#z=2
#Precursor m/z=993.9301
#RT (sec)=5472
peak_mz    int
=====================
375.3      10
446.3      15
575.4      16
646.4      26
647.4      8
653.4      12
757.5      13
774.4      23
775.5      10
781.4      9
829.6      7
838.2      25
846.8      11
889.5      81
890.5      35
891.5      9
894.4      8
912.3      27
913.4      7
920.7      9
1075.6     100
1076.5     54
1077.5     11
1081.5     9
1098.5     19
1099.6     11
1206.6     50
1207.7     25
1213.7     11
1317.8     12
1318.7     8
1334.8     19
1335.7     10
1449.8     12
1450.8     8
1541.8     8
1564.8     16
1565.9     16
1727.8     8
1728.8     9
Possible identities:
1. FFQDDQMWDQAEADLK [firm, 99%]
Mods: none | Elemental formula: C88H123N21O30S | Precursor error: -0.5 ppm | Bond coverage: 14 of 15 | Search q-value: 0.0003 | From protein: Threonine--tRNA ligase (thrS, Q5ZZU9) | Residues: 371-386 | Organism: Mesomycoplasma hyopneumoniae | Observed mass: 1985.846 Da
Annotation:
  375.3 y3
  446.3 y4
  575.4 y5
  646.4 y6
  647.4 y6 M+1
  653.4 b5
  757.5 y7-NH3
  774.4 y7
  775.5 y7 M+1
  781.4 b6
  838.2 y14-H2O++
  846.8 y14++
  889.5 y8
  890.5 y8 M+1
  894.4 b7-H2O
  912.3 b7
  913.4 b7 M+1
  920.7 y15++
  1075.6 y9
  1076.5 y9 M+1
  1081.5 b8-NH3
  1098.5 b8
  1099.6 b8 M+1
  1206.6 y10
  1207.7 y10 M+1
  1213.7 b9
  1334.8 y11
  1335.7 y11 M+1
  1449.8 y12
  1450.8 y12 M+1
  1541.8 b12
  1564.8 y13
  1565.9 y13 M+1
  1727.8 b14
  1728.8 b14 M+1

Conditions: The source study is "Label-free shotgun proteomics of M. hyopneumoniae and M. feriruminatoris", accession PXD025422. The study's record names Mesomycoplasma hyopneumoniae 232 and Mycoplasma feriruminatoris. Sample conditions: strain: 232; material: cells; medium: Hayflick medium without glucose with 0.5% sodium pyruvate; time: 48 h growth. Digestion of the proteins employed trypsin. Instrument and fragmentation method: LTQ Orbitrap Velos, CID. The fragment scans are low resolution (about ±0.5 m/z).